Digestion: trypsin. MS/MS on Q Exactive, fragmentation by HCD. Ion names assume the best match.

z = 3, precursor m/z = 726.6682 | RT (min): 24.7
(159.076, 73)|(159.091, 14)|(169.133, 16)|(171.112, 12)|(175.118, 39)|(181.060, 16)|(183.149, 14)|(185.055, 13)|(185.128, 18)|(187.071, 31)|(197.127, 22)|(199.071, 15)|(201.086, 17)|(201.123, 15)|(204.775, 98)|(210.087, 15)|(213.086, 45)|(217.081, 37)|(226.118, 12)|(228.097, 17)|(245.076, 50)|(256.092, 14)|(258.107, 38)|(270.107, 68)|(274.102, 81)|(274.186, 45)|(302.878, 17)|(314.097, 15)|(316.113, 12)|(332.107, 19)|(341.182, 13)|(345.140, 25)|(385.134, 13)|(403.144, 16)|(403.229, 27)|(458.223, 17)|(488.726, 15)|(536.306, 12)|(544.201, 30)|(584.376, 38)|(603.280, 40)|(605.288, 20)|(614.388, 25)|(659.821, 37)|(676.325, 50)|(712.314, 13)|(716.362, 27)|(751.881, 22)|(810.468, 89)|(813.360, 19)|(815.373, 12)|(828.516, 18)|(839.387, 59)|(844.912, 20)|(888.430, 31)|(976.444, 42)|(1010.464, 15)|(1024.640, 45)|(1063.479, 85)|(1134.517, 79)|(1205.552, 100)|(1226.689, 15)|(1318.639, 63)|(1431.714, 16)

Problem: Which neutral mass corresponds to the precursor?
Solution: M = (m/z − 1.00728) × 3 = 2176.983 Da.

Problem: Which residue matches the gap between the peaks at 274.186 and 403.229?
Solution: The difference is 129.043, which corresponds to glutamate (E), residue mass 129.043.

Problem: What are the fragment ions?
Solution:
175.118 y1
274.186 y2
403.229 y3
605.288 y5
676.325 y6
839.387 y7
976.444 y8
488.726 y8 2+
1063.479 y9
1134.517 y10
1205.552 y11
603.280 y11 2+
1318.639 y12
659.821 y12 2+
1431.714 y13
716.362 y13 2+
751.881 y14 2+
844.912 y16 2+
888.430 y17 2+
1010.464 y19 2+
159.076 b2
274.102 b3
403.144 b4
256.092 b3-H2O
385.134 b4-H2O
185.128 internal AL
187.071 internal AD
199.071 internal ES-H2O
201.086 internal Q(deam)A
217.081 internal ES
245.076 internal DE
258.107 internal GQ(deam)A
314.097 internal DES-H2O
316.113 internal ADE
332.107 internal DES
345.140 internal SGQ(deam)A

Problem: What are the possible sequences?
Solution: SADESGQ(deam)ALLAASHYASDEVR - secure

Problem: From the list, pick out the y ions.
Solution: y1, y2, y3, y5, y6, y7, y8, y9, y10, y11, y12, y13, y14, y16, y17 and y19.